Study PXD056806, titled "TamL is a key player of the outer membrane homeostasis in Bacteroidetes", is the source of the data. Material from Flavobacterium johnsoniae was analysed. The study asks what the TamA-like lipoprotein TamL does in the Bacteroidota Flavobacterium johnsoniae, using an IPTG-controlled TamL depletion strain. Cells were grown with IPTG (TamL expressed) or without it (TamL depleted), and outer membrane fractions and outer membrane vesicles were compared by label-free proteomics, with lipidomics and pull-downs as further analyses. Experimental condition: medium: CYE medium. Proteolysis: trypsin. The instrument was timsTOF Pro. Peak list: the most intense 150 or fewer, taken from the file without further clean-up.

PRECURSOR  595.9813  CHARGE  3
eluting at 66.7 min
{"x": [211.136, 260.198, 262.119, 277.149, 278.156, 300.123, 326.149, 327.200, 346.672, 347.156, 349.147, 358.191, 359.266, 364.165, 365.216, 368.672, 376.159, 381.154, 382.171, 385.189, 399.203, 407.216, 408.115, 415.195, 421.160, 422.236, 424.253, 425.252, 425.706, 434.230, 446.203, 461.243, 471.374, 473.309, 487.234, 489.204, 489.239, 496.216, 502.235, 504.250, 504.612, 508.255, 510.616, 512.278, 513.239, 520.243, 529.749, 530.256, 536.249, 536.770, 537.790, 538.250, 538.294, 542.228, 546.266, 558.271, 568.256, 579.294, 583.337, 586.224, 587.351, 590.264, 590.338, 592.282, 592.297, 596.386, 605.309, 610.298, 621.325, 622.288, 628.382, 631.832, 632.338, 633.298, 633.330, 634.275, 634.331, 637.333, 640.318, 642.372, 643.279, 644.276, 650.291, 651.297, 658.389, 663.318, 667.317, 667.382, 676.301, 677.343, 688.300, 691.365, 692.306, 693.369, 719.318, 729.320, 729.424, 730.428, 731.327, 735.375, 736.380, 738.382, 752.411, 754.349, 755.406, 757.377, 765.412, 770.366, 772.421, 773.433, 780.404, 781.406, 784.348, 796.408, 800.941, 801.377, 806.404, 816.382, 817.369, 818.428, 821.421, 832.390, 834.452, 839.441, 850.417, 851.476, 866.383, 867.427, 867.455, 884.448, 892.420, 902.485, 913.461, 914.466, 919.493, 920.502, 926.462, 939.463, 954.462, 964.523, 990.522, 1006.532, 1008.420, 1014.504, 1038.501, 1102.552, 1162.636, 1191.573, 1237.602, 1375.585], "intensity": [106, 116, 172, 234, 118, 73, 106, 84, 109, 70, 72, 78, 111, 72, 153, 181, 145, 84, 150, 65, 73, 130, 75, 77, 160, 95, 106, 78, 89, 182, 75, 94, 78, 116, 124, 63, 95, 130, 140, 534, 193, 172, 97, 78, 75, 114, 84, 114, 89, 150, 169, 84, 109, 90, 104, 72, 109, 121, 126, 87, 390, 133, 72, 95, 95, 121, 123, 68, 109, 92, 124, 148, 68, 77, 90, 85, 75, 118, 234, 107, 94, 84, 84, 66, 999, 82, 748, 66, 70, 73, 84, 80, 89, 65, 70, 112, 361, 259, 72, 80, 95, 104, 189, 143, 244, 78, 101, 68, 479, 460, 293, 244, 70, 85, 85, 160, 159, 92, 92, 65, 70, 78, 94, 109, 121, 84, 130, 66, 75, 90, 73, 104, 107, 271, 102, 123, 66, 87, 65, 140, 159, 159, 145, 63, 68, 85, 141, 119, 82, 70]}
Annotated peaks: 260.198 y2 +LK; 359.266 y3 +V; 473.309 y4 +N; 587.351 y5 +N; 658.389 y6 +A; 772.421 y7 +N; 919.493 y8 +F; 1006.532 y9 +S; 504.250 b4; 667.317 b5 +Y; 780.404 b6 +I; 867.427 b7 +S; 434.230 b7++; 1014.504 b8 +F; 755.406 y7-NH3; 902.485 y8-NH3; 633.330 y11-NH3++; 487.234 b4-NH3; 650.291 b5-NH3; 850.417 b7-NH3; 425.706 b7-NH3++; 752.411 a6; 839.441 a7; 651.297 b5-NH3 13C; 781.406 b6 13C
Proposed sequence: NKNFYISFNANNVLK
Chance of being right: 0.50
Competing matches: NKNFYLSFNANNVLK (prob. 0.50)
Neutral mass: 1784.922 Da